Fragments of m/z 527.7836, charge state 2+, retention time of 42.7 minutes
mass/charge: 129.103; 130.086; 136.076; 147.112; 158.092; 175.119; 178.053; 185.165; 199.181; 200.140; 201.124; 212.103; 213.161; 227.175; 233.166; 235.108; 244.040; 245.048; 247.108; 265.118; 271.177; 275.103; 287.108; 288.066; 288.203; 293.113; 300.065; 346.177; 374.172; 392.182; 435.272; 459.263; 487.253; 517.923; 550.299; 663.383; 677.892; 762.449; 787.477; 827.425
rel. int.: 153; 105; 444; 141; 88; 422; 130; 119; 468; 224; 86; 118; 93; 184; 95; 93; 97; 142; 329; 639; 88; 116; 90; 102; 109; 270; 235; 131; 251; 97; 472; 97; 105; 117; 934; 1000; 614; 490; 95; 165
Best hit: EYVIDFIR
Conf.: 99%
Mods: none | Elemental formula: C50H75N11O14 | Error: +3.0 ppm | Intensity explained: 59% | Bonds covered: 6 of 7 | From protein: ATP citrate synthase (DDB_G0278341, Q54YA2) | Taxon: Dictyostelium discoideum | Residues the ladder does not order: E1-Y2
Ions assigned:
663.383: y5
550.299: y4
265.118: a2
762.449: y6
435.272: y3
136.076: imm. Y
175.119: y1
293.113: b2
374.172: b3-H2O
185.165: internal VI-CO
275.103: b2-H2O
288.203: y2
487.253: b4-H2O
392.182: b3
213.161: internal VI
158.092: y1-NH3
271.177: y2-NH3

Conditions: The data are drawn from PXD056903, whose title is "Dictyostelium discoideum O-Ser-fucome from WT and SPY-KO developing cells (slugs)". Species of origin: Dictyostelium discoideum. The sample: strain: AX3; genotype: wild type; treatment: immunoprecipitation with anti-O-Ser-fucose antibody; extract: anti-FOS immunoprecipitate. Digestion was done with trypsin. Instrument: Q Exactive Plus (fragmentation by HCD).